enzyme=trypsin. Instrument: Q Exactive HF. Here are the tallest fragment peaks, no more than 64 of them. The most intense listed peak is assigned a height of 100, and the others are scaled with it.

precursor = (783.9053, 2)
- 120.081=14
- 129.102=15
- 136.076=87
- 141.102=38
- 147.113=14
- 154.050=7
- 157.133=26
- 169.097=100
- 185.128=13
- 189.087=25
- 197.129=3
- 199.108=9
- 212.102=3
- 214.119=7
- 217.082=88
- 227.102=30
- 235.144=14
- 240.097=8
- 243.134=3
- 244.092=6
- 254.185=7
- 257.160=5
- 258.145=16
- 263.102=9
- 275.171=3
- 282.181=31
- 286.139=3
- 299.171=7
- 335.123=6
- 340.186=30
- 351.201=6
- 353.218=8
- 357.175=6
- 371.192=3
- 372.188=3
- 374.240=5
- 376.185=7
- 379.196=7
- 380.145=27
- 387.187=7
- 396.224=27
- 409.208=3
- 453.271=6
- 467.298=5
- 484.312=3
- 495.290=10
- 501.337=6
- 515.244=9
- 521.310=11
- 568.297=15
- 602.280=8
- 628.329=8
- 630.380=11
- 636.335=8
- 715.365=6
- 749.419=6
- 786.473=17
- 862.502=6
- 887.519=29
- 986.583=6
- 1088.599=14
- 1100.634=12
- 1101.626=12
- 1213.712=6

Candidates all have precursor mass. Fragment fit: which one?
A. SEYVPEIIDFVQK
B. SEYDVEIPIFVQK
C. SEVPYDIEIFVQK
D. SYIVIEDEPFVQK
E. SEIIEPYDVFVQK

Option A.

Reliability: 99%
Assignments: 120.08 [immonium F]; 129.10 [y1-H2O]; 136.08 [immonium Y]; 147.11 [y1]; 189.09 [a2]; 217.08 [b2]; 257.16 [y2-H2O]; 258.15 [y2-NH3]; 275.17 [y2]; 340.19 [PEI internal]; 374.24 [y3]; 376.19 [IDF internal]; 380.15 [b3]; 453.27 [PEII internal]; 521.31 [y4]; 568.30 [PEIID internal]; 636.34 [y5]; 715.37 [PEIIDF internal]; 749.42 [y6]; 862.50 [y7]; 1088.60 [y9]